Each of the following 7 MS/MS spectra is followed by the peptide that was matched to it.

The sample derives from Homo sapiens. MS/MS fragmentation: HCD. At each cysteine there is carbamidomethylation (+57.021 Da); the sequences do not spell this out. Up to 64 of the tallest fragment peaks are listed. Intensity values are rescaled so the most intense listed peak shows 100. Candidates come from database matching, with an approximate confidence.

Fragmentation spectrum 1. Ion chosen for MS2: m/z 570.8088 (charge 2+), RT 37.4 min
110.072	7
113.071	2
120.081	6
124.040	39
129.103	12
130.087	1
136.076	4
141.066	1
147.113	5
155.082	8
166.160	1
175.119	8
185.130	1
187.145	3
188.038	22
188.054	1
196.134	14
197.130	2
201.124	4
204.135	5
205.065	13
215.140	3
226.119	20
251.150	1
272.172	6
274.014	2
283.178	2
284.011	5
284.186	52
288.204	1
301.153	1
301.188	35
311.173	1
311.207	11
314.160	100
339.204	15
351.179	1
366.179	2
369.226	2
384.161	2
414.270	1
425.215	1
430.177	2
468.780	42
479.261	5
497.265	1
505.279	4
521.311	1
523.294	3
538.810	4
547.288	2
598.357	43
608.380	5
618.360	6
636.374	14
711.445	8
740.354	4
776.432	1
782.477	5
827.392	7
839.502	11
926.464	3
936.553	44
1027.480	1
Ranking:
#1 GM[+15.9949]PGALPSLPGK (firm)
Formula: C50H85N13O15S
Organism: Homo sapiens
Neutral mass: 1139.603 Da
Residues whose order the peaks leave open: G1-M2, P7-S8
Explained peaks:
110.072	7	unassigned
113.071	2	unassigned
120.081	6	unassigned
124.040	39	unassigned
129.103	12	y1-H2O
130.087	1	y1-NH3
136.076	4	unassigned
141.066	1	b2-CH4SO
147.113	5	y1
155.082	8	unassigned
166.160	1	unassigned
175.119	8	unassigned
185.130	1	unassigned
187.145	3	unassigned
188.038	22	unassigned
188.054	1	unassigned
196.134	14	unassigned
197.130	2	unassigned
201.124	4	unassigned
204.135	5	y2
205.065	13	b2
215.140	3	unassigned
226.119	20	int PGA
251.150	1	unassigned
272.172	6	unassigned
274.014	2	unassigned
283.178	2	y3-H2O
284.011	5	unassigned
284.186	52	unassigned
288.204	1	unassigned
301.153	1	unassigned
301.188	35	y3
311.173	1	unassigned
311.207	11	unassigned
314.160	100	unassigned
339.204	15	int PGAL
351.179	1	unassigned
366.179	2	b5-CH4SO
369.226	2	unassigned
384.161	2	unassigned
414.270	1	y4
425.215	1	unassigned
430.177	2	b5
468.780	42	y10^2+
479.261	5	b6-CH4SO
497.265	1	unassigned
505.279	4	unassigned
521.311	1	unassigned
523.294	3	unassigned
538.810	4	precursor-CH4SO^2+
547.288	2	unassigned
598.357	43	y6
608.380	5	unassigned
618.360	6	unassigned
636.374	14	unassigned
711.445	8	y7
740.354	4	unassigned
776.432	1	b9-CH4SO
782.477	5	y8
827.392	7	unassigned
839.502	11	y9
926.464	3	unassigned
936.553	44	y10
1027.480	1	unassigned

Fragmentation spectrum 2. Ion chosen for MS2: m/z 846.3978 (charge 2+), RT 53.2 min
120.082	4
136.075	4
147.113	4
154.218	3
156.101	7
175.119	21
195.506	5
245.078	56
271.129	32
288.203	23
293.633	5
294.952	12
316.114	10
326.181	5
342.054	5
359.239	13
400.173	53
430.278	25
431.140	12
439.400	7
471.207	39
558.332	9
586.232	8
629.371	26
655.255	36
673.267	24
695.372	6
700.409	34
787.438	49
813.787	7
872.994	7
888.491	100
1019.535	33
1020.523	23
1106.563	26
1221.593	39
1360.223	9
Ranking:
#1 [+42.0106]-LDEADSMTSAAQAALR (firm)
Formula: C68H114N20O28S
Organism: Homo sapiens
Neutral mass: 1690.781 Da
Residues whose order the peaks leave open: none
Explained peaks:
120.082	4	unassigned
136.075	4	unassigned
147.113	4	unassigned
154.218	3	unassigned
156.101	7	b1
175.119	21	y1
195.506	5	unassigned
245.078	56	int DE
271.129	32	b2
288.203	23	y2
293.633	5	unassigned
294.952	12	unassigned
316.114	10	int DEA
326.181	5	unassigned
342.054	5	unassigned
359.239	13	y3
400.173	53	b3
430.278	25	y4
431.140	12	int DEAD
439.400	7	unassigned
471.207	39	b4
558.332	9	y5
586.232	8	b5
629.371	26	y6
655.255	36	b6-H2O
673.267	24	b6
695.372	6	unassigned
700.409	34	y7
787.438	49	y8
813.787	7	unassigned
872.994	7	unassigned
888.491	100	y9
1019.535	33	y10
1020.523	23	unassigned
1106.563	26	y11
1221.593	39	y12
1360.223	9	unassigned

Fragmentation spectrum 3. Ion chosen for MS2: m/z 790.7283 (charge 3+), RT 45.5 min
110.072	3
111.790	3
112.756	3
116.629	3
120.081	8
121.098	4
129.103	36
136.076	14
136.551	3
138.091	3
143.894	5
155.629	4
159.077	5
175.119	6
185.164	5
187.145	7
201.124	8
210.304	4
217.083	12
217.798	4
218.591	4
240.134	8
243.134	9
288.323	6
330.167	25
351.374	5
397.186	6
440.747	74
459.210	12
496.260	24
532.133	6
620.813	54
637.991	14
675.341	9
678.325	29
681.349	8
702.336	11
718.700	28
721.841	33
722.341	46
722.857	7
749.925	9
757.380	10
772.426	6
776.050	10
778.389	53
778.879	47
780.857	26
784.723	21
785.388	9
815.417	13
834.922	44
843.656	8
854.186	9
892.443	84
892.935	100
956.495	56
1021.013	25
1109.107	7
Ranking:
#1 TDLEKDIISDTSGDFRKLM[+15.9949]VA (good)
Formula: C101H168N26O37S
Neutral mass: 2369.163 Da
Residues whose order the peaks leave open: T1-D2, T11-A21
Explained peaks:
110.072	3	unassigned
111.790	3	unassigned
112.756	3	unassigned
116.629	3	unassigned
120.081	8	immonium F
121.098	4	unassigned
129.103	36	unassigned
136.076	14	unassigned
136.551	3	unassigned
138.091	3	unassigned
143.894	5	unassigned
155.629	4	unassigned
159.077	5	unassigned
175.119	6	unassigned
185.164	5	unassigned
187.145	7	unassigned
201.124	8	int IS
210.304	4	unassigned
217.083	12	b2
217.798	4	unassigned
218.591	4	unassigned
240.134	8	unassigned
243.134	9	int LE
288.323	6	unassigned
330.167	25	b3
351.374	5	unassigned
397.186	6	unassigned
440.747	74	unassigned
459.210	12	b4
496.260	24	unassigned
532.133	6	unassigned
620.813	54	y11^2+
637.991	14	unassigned
675.341	9	unassigned
678.325	29	y12^2+
681.349	8	unassigned
702.336	11	b6
718.700	28	y19^3+
721.841	33	y13^2+
722.341	46	y13^2+ isotope
722.857	7	unassigned
749.925	9	unassigned
757.380	10	unassigned
772.426	6	unassigned
776.050	10	unassigned
778.389	53	y14^2+
778.879	47	unassigned
780.857	26	unassigned
784.723	21	precursor-H2O^3+
785.388	9	unassigned
815.417	13	b7
834.922	44	y15^2+
843.656	8	unassigned
854.186	9	unassigned
892.443	84	y16^2+
892.935	100	unassigned
956.495	56	y17^2+
1021.013	25	y18^2+
1109.107	7	unassigned

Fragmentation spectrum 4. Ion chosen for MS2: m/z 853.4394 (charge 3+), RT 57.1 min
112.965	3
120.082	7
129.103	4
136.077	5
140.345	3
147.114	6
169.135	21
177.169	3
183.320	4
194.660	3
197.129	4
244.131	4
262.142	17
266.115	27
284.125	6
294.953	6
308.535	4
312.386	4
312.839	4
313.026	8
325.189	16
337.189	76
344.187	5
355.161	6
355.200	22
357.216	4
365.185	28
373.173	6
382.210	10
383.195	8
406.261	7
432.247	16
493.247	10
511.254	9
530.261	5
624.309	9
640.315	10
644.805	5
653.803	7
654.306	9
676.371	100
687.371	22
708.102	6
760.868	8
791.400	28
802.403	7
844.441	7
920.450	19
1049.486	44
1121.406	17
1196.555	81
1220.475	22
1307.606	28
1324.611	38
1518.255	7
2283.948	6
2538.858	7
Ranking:
#1 [+42.0106]-RRQRGREGPVQFEEDPFGLDK (firm)
Formula: C110H172N36O35
Organism: Homo sapiens
Neutral mass: 2557.296 Da
Residues whose order the peaks leave open: R1-G8, P9-V10, P16-F17, G18-L19
Explained peaks:
112.965	3	unassigned
120.082	7	immonium F
129.103	4	y1-H2O
136.077	5	unassigned
140.345	3	unassigned
147.114	6	y1
169.135	21	int PV-CO
177.169	3	unassigned
183.320	4	unassigned
194.660	3	unassigned
197.129	4	int PV
244.131	4	y2-H2O
262.142	17	y2
266.115	27	int EGP-H2O
284.125	6	int EGP
294.953	6	unassigned
308.535	4	unassigned
312.386	4	unassigned
312.839	4	unassigned
313.026	8	unassigned
325.189	16	int PVQ
337.189	76	unassigned
344.187	5	unassigned
355.161	6	unassigned
355.200	22	unassigned
357.216	4	y3-H2O
365.185	28	unassigned
373.173	6	unassigned
382.210	10	int GPVQ
383.195	8	int EGPV
406.261	7	unassigned
432.247	16	y4
493.247	10	unassigned
511.254	9	unassigned
530.261	5	int PFGLD
624.309	9	unassigned
640.315	10	unassigned
644.805	5	unassigned
653.803	7	y11-H2O^2+
654.306	9	y11-H2O^2+ isotope
676.371	100	y6
687.371	22	unassigned
708.102	6	unassigned
760.868	8	y13^2+
791.400	28	y7
802.403	7	unassigned
844.441	7	unassigned
920.450	19	y8
1049.486	44	y9
1121.406	17	unassigned
1196.555	81	y10
1220.475	22	unassigned
1307.606	28	unassigned
1324.611	38	y11
1518.255	7	unassigned
2283.948	6	unassigned
2538.858	7	unassigned

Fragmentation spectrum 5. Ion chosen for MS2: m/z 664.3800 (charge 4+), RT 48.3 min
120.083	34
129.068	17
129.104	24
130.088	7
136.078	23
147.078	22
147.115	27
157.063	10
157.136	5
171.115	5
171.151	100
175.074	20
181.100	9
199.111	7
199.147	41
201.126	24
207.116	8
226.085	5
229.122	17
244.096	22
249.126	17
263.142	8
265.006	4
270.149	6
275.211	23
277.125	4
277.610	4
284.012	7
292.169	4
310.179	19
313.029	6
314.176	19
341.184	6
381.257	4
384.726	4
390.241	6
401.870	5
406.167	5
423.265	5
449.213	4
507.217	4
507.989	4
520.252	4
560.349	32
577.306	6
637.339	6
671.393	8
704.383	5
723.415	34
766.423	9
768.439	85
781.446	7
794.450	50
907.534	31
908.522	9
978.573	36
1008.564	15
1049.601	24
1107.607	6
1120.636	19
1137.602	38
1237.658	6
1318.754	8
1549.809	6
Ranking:
#1 ITGLNVLRIINEPTAAAIAYGLDKK (good)
Formula: C120H204N32O35
Organism: Homo sapiens
Neutral mass: 2653.491 Da
Residues whose order the peaks leave open: I1-E12, P13-T14, G21-L22
Explained peaks:
120.083	34	unassigned
129.068	17	unassigned
129.104	24	y1-H2O
130.088	7	y1-NH3
136.078	23	immonium Y
147.078	22	unassigned
147.115	27	y1
157.063	10	unassigned
157.136	5	unassigned
171.115	5	unassigned
171.151	100	unassigned
175.074	20	unassigned
181.100	9	unassigned
199.111	7	unassigned
199.147	41	unassigned
201.126	24	unassigned
207.116	8	unassigned
226.085	5	unassigned
229.122	17	unassigned
244.096	22	unassigned
249.126	17	unassigned
263.142	8	unassigned
265.006	4	unassigned
270.149	6	int PTA
275.211	23	y2
277.125	4	unassigned
277.610	4	unassigned
284.012	7	unassigned
292.169	4	unassigned
310.179	19	unassigned
313.029	6	unassigned
314.176	19	unassigned
341.184	6	int PTAA
381.257	4	unassigned
384.726	4	unassigned
390.241	6	y3
401.870	5	unassigned
406.167	5	unassigned
423.265	5	unassigned
449.213	4	unassigned
507.217	4	unassigned
507.989	4	unassigned
520.252	4	unassigned
560.349	32	y5
577.306	6	unassigned
637.339	6	unassigned
671.393	8	unassigned
704.383	5	unassigned
723.415	34	y6
766.423	9	unassigned
768.439	85	unassigned
781.446	7	unassigned
794.450	50	y7
907.534	31	y8
908.522	9	unassigned
978.573	36	y9
1008.564	15	unassigned
1049.601	24	y10
1107.607	6	unassigned
1120.636	19	y11
1137.602	38	unassigned
1237.658	6	unassigned
1318.754	8	y13
1549.809	6	unassigned

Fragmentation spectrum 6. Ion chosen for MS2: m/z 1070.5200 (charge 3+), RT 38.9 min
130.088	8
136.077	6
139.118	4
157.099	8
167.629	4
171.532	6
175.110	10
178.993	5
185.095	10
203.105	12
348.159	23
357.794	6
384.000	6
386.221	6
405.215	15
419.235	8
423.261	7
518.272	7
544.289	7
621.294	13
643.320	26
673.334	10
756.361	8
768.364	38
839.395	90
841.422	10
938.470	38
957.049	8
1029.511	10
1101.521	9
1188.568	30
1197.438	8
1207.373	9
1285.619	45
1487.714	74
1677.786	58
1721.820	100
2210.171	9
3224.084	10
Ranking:
#1 [+43.0058]-QQGRVEILANDQGNRTTPSYVAFTDTER (good)
Formula: C134H213N43O49
Neutral mass: 3208.538 Da
Residues whose order the peaks leave open: Q1-N10, D11-R15, T24-D25, T26-R28
Explained peaks:
130.088	8	unassigned
136.077	6	immonium Y
139.118	4	unassigned
157.099	8	int PS-CO
167.629	4	unassigned
171.532	6	unassigned
175.110	10	unassigned
178.993	5	unassigned
185.095	10	int PS
203.105	12	y3^2+
348.159	23	int PSY
357.794	6	unassigned
384.000	6	unassigned
386.221	6	unassigned
405.215	15	y3
419.235	8	int VAFT
423.261	7	unassigned
518.272	7	unassigned
544.289	7	unassigned
621.294	13	y5
643.320	26	y11^2+
673.334	10	unassigned
756.361	8	unassigned
768.364	38	y6
839.395	90	y7
841.422	10	unassigned
938.470	38	y8
957.049	8	unassigned
1029.511	10	y18^2+
1101.521	9	y9
1188.568	30	y10
1197.438	8	unassigned
1207.373	9	unassigned
1285.619	45	y11
1487.714	74	y13
1677.786	58	unassigned
1721.820	100	unassigned
2210.171	9	unassigned
3224.084	10	unassigned

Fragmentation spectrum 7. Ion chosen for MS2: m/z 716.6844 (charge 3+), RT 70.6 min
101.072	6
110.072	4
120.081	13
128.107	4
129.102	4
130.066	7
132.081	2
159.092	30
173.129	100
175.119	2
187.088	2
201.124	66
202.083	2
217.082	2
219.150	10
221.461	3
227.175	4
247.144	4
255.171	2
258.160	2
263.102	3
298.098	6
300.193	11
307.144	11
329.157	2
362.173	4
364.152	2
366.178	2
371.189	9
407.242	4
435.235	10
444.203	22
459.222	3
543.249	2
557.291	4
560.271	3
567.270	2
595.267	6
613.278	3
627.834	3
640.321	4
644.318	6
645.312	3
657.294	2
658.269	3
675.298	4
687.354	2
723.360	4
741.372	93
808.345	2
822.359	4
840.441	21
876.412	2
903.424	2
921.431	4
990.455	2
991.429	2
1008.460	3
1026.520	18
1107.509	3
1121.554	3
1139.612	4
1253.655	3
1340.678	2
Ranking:
#1 TVVFDTGSSNLWVPSIHCK with an M+1 precursor (good)
Formula: C96H147N25O29S
Organism: Homo sapiens
Neutral mass: 2147.031 Da (M+1 peak)
Residues whose order the peaks leave open: T1-V2, F4-S8, C18-K19
Explained peaks:
101.072	6	unassigned
110.072	4	immonium H
120.081	13	immonium F
128.107	4	unassigned
129.102	4	y1-H2O
130.066	7	unassigned
132.081	2	unassigned
159.092	30	immonium W
173.129	100	a2
175.119	2	unassigned
187.088	2	unassigned
201.124	66	b2
202.083	2	int SN
217.082	2	int DT
219.150	10	int VF-CO
221.461	3	unassigned
227.175	4	unassigned
247.144	4	int VF
255.171	2	unassigned
258.160	2	unassigned
263.102	3	int FD
298.098	6	int HC
300.193	11	b3
307.144	11	y2
329.157	2	unassigned
362.173	4	int VFD
364.152	2	int FDT
366.178	2	unassigned
371.189	9	y6^2+
407.242	4	unassigned
435.235	10	int PSIH
444.203	22	y3
459.222	3	unassigned
543.249	2	unassigned
557.291	4	y4
560.271	3	unassigned
567.270	2	unassigned
595.267	6	int PSIHC
613.278	3	unassigned
627.834	3	unassigned
640.321	4	unassigned
644.318	6	y5
645.312	3	unassigned
657.294	2	unassigned
658.269	3	unassigned
675.298	4	unassigned
687.354	2	unassigned
723.360	4	y6-H2O
741.372	93	y6
808.345	2	unassigned
822.359	4	unassigned
840.441	21	y7
876.412	2	b9-H2O
903.424	2	unassigned
921.431	4	unassigned
990.455	2	b10-H2O
991.429	2	b10-NH3
1008.460	3	b10
1026.520	18	y8
1107.509	3	unassigned
1121.554	3	b11
1139.612	4	y9
1253.655	3	y10
1340.678	2	y11